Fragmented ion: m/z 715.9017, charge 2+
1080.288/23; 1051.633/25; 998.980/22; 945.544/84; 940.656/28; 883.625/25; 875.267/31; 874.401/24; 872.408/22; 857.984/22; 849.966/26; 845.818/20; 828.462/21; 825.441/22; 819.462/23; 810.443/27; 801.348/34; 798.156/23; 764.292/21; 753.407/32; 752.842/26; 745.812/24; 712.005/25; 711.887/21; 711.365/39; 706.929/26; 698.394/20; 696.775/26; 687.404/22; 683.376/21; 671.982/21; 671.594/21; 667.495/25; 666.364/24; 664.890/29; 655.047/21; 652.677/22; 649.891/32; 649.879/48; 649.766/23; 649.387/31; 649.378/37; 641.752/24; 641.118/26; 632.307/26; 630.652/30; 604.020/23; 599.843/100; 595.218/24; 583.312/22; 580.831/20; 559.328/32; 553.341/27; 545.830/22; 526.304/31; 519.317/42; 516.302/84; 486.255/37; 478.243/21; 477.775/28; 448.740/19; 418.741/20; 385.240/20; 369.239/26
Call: KELDPVQKLFVD
Estimated probability: 95%
Chemical formula: C66H107N15O20
Intensity explained: 22%
Neutral mass: 1429.789 Da
Ions assigned: 486.255 b4, 526.304 b9++, 583.312 b5, 599.843 b10++, 649.378 b11++, 649.879 b11++ 13C, 810.443 b7, 945.544 y8, 1051.633 b9

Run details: Origin (species): Mus musculus. Experimental condition: material: liver; extract: endogenous peptide extract. No enzymatic digestion preceded the measurement of these peptides. Source instrument: timsTOF HT.